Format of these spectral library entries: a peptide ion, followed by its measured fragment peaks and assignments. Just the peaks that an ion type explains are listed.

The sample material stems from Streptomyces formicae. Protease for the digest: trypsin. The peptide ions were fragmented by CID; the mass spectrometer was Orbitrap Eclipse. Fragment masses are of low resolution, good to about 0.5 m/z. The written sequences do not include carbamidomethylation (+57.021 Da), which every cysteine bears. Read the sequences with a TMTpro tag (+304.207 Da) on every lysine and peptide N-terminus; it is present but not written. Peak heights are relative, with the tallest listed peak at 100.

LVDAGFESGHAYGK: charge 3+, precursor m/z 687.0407
mz:418.19 int:13 [b1+]
mz:451.31 int:27 [y1+]
mz:508.35 int:62 [y2+]
mz:509.41 int:19 [y2+ 13C]
mz:632.38 int:49 [b3+]
mz:653.43 int:20 [y3-H2O+]
mz:659.30 int:92 [b10++]
mz:671.35 int:100 [y3+]
mz:672.30 int:57 [y3+ 13C]
mz:714.35 int:25 [y11++]
mz:742.47 int:78 [y4+]
mz:743.47 int:31 [y4+ 13C]
mz:776.78 int:52 [b12++]
mz:1036.59 int:13 [b7+]
mz:1180.65 int:18 [b9+]
ID confidence: 99%

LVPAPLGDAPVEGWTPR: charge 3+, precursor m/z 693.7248
mz:272.16 int:29 [y2+]
mz:373.14 int:76 [y3+]
mz:374.16 int:22 [y3+ 13C]
mz:418.30 int:11 [b1+]
mz:471.23 int:51 [y8++]
mz:517.39 int:85 [b2+]
mz:518.36 int:27 [b2+ 13C]
mz:534.34 int:36 [b8++]
mz:569.82 int:58 [b9++]
mz:616.32 int:29 [y5+]
mz:685.42 int:93 [b4+]
mz:686.44 int:30 [b4+ 13C]
mz:745.42 int:40 [y6+]
mz:782.49 int:23 [b5+]
mz:853.90 int:45 [b14++]
mz:895.57 int:21 [b6+]
mz:896.57 int:14 [b6+ 13C]
mz:904.99 int:79 [b15++]
mz:941.48 int:100 [y8+]
mz:1127.62 int:11 [y10+]
mz:1138.67 int:43 [b9+]
mz:1139.64 int:37 [b9+ 13C]
mz:1184.59 int:13 [y11+]
mz:1185.48 int:11 [y11+ 13C]
ID confidence: 99%

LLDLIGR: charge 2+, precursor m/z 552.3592
mz:175.06 int:3 [y1+]
mz:215.09 int:3 [y2-NH3+]
mz:328.16 int:2 [y3-NH3+]
mz:390.28 int:2 [a1+]
mz:418.27 int:11 [b1+]
mz:458.30 int:100 [y4+]
mz:459.28 int:4 [y4+ 13C]
mz:503.35 int:3 [a2+]
mz:531.39 int:7 [b2+]
mz:543.36 int:13 [precursor-H2O++]
mz:573.36 int:4 [y5+]
mz:646.46 int:100 [b3+]
mz:686.44 int:10 [y6+]
mz:759.52 int:16 [b4+]
mz:872.62 int:16 [b5+]
mz:929.60 int:9 [b6+]
mz:930.50 int:3 [b6+ 13C]
ID confidence: 99%